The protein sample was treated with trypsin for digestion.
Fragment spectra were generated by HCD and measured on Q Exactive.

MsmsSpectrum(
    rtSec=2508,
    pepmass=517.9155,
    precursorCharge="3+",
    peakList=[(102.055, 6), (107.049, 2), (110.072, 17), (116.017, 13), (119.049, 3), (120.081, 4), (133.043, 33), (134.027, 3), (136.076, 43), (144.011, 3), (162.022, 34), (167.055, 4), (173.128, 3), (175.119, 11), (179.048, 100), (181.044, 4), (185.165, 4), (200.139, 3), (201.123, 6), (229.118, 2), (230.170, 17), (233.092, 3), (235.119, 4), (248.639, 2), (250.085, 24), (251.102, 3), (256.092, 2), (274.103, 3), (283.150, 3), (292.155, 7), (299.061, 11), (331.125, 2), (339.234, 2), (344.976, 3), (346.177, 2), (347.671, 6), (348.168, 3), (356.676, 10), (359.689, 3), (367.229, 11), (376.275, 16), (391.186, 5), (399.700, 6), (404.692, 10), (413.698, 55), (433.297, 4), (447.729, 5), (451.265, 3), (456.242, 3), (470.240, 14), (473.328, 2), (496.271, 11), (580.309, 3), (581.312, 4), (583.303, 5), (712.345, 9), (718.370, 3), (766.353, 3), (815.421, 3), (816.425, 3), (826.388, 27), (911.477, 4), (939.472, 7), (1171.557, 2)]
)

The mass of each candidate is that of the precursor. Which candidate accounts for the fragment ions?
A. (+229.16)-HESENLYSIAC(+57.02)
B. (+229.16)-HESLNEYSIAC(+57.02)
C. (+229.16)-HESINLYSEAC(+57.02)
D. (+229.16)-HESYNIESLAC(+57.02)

A
b and y ions that find a matching peak: 13 for A, 9 for B, 7 for C and 7 for D.

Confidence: 0.99
Fragment ions: 102.055 = E immonium | 110.072 = H immonium | 133.043 = C(cam) immonium | 136.076 = Y immonium | 173.128 = int. SI-CO | 179.048 = y1 | 201.123 = int. SI | 230.170 = intact tag | 233.092 = int. YS-H2O | 248.639 = b2 2+ | 250.085 = y2 | 251.102 = int. YS | 283.150 = b3-H2O 2+ | 292.155 = b3 2+ | 331.125 = int. SEN | 339.234 = a1 | 347.671 = b4-H2O 2+ | 356.676 = b4 2+ | 367.229 = b1 | 404.692 = b5-H2O 2+ | 413.698 = b5 2+ | 470.240 = b6 2+ | 496.271 = b2 | 583.303 = b3 | 712.345 = b4 | 826.388 = b5 | 911.477 = a6 | 939.472 = b6 | 1171.557 = b8-H2O